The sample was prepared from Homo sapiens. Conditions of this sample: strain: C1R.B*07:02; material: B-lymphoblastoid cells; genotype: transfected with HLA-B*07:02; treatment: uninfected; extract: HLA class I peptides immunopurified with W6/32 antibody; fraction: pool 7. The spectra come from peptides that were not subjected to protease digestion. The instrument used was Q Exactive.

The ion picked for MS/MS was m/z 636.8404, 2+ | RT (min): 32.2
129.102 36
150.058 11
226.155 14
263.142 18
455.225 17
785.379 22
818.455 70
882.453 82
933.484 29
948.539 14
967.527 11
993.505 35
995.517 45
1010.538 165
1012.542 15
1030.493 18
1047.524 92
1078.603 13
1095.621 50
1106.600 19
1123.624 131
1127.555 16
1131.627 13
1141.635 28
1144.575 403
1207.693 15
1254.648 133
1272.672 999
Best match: KPNDSRALQLM
Match probability: 99%
Other contenders: -
Molecular formula: C53H93N17O17S
Monoisotopic mass: 1271.6656 Da
Precursor mass error: +0.5 ppm
Share of listed intensity explained: 83%
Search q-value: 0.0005
From protein: Probable tRNA(His) guanylyltransferase (THG1L, Q9NWX6)
Residues: 73-83
Measured neutral mass: 1271.666 Da
Residues whose order the peaks leave open: S5-Q9
Assigned peaks: 150.06: y1, 226.16: b2, 263.14: y2, 455.23: b4, 818.46: y7, 933.48: y8, 993.51: b9-17, 1010.54: b9, 1030.49: y9-17, 1047.52: y9, 1095.62: a10, 1106.60: b10-17, 1123.62: b10, 1127.56: y10-17, 1144.58: y10, 1272.67: prec